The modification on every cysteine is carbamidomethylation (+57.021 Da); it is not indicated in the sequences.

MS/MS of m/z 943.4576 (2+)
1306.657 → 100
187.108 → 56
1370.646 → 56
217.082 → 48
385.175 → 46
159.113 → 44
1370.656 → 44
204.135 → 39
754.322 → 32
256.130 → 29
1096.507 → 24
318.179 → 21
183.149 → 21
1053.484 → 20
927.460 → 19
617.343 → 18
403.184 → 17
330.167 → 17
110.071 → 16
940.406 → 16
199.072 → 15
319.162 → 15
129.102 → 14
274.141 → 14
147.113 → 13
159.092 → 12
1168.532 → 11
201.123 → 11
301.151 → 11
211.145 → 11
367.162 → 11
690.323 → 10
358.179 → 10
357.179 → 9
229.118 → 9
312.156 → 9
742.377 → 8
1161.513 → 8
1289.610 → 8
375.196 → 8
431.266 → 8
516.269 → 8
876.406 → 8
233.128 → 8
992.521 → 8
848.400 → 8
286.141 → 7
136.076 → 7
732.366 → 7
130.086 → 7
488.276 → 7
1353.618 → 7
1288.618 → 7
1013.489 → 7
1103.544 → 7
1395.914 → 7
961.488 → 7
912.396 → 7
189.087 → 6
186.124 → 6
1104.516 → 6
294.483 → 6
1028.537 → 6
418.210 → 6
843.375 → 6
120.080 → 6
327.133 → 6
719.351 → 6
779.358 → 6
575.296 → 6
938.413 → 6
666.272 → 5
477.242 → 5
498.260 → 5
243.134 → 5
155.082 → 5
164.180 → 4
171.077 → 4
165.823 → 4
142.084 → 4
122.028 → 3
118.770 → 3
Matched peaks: y1 (147.113), y2 (204.135), y3 (318.179), y4 (431.266), y5 (617.343), y6 (732.366), y8 (1013.489), y11 (1370.656), y12 2+ (742.377), b2 (187.108), b3 (274.141), b4 (403.184), b5 (516.269), y1-H2O (129.102), y1-NH3 (130.086), y2-H2O (186.124), y3-NH3 (301.151), y11-CH4SO (1306.657), y11-NH3 (1353.618), b3-H2O (256.130), b4-H2O (385.175), b5-H2O (498.260), a2 (159.113), a5 (488.276), int SEL-H2O (312.156), int SEL (330.167), int PIM[+15.9949] (358.179), int PIM[+15.9949]H[+15.9949]QD (754.322), Imm-H (110.071), Imm-W (159.092)
Leading candidate: SVSELPIM[+15.9949]H[+15.9949]QDWLNGK
Probability correct: 0.65
Close rivals: SVSELP[+15.9949]IM[+15.9949]HQDWLNGK 0.05

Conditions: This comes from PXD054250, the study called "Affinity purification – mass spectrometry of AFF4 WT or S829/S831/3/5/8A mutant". Taxon: Homo sapiens. Conditions of this sample: strain: HEK293T; material: cells; treatment: insulin; dose: 100 nM; time: 30 min; extract: anti-FLAG immunoprecipitation. Cleavage enzyme: trypsin. Data acquired on Orbitrap Fusion Lumos. Where isotope peaks gave a fragment's charge, it was converted to its singly charged m/z.